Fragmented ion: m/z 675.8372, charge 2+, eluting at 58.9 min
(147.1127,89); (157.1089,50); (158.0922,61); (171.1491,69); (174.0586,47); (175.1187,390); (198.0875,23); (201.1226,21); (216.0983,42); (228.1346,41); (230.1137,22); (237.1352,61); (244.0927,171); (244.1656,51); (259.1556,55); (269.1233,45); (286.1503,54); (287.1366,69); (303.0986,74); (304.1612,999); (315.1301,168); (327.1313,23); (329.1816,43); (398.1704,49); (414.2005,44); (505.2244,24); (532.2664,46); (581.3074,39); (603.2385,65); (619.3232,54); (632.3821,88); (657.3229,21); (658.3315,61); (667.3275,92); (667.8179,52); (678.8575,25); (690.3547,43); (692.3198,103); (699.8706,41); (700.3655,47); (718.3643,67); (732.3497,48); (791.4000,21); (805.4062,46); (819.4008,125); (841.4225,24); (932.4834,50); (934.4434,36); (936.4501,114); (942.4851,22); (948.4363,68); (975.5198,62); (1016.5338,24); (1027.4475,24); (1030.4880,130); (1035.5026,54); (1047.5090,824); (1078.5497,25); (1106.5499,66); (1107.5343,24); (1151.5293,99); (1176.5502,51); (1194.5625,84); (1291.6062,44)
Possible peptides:
  RFVSEAELDER: fairly high, 95%
Modifications: none
Chemical formula: C57H91N17O21
Bond coverage: 8 of 10
Organism: Homo sapiens
Neutral mass: 1349.660 Da
Labelled peaks: 304.1612: y2, 1047.5090: b9, 175.1187: y1, 1030.4880: b9-NH3, 819.4008: b7, 667.3275: precursor-NH3^2+, 1194.5625: y10, 287.1366: y2-NH3, 948.4363: y8, 158.0922: y1-NH3, 286.1503: y2-H2O, 619.3232: b5, 1176.5502: b10, 932.4834: b8, 157.1089: y1-H2O, 732.3497: y6, 532.2664: y4, 690.3547: b6, 791.4000: a7

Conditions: Sample origin: Homo sapiens. The study asks how loss of the E3 ubiquitin ligase TRAF7, mutated in meningioma, rewires the proteome of primary meningeal cells. These shotgun proteome runs likely compare TRAF7 knockdown (shTRAF7) with GFP control knockdown (shGFP), in triplicate. Conditions of this sample: material: primary meningeal cells; extract: tryptic digest, total proteome. The protease used was trypsin. Source instrument: Q Exactive HF.